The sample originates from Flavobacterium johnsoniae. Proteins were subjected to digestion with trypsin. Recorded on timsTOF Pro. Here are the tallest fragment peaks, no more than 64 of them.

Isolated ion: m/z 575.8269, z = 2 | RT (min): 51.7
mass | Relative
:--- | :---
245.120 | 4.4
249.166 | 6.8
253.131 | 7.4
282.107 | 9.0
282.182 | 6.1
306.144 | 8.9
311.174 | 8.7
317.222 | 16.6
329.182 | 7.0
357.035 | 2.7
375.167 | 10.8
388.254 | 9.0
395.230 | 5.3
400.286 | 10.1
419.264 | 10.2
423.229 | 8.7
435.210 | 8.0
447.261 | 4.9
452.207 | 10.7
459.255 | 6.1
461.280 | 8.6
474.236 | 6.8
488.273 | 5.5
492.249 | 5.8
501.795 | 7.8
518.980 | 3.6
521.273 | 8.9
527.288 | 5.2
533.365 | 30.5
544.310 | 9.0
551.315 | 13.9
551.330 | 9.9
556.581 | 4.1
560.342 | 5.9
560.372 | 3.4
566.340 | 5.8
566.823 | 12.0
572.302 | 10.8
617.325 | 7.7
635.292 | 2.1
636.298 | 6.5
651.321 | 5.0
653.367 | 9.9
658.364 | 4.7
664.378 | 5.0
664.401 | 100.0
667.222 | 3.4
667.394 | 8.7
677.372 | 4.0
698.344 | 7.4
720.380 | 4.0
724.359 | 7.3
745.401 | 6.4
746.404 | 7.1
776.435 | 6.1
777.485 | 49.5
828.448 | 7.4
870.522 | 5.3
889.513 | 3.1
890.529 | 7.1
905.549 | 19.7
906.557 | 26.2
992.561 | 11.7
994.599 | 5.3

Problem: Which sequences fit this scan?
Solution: GTSQILYAVAK
Match probability: 0.99

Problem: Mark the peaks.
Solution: 317.222 (y3 +VAK) | 388.254 (y4 +A) | 551.315 (y5 +Y) | 664.401 (y6 +L) | 777.485 (y7 +I) | 905.549 (y8 +Q) | 992.561 (y9 +S) | 488.273 (y9-17(2+)) | 745.401 (b7-18) | 566.823 (precursor-18(2+)) | 329.182 (SQI internal) | 447.261 (LYAV internal)